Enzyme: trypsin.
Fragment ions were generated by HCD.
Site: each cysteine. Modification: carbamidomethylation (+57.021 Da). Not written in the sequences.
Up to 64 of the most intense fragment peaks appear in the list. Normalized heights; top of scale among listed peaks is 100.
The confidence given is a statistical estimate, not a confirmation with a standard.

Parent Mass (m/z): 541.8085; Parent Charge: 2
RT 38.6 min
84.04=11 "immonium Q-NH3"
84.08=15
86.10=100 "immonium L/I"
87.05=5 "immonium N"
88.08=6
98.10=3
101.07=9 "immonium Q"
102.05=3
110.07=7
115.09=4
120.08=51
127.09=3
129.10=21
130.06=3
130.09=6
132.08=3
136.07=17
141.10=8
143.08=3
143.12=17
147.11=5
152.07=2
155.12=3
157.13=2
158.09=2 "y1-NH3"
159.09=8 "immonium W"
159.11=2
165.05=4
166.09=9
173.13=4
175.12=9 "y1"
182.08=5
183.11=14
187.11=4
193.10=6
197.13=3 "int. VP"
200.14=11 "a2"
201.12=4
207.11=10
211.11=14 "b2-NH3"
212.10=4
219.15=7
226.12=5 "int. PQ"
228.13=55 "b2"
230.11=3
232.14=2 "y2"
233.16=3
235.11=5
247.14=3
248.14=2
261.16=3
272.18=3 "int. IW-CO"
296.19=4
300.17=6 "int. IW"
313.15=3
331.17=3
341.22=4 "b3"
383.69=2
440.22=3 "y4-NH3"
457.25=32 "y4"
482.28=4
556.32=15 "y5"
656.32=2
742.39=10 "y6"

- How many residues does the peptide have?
  It has 9 residues.

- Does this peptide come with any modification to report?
  No, none.

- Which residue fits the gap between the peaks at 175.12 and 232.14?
  They sit 57.02 apart, and that matches glycine (G) (residue mass 57.02).

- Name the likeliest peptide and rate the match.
  LNIWVPQGR
Confidence: high, 99%

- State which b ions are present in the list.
  b2 and b3.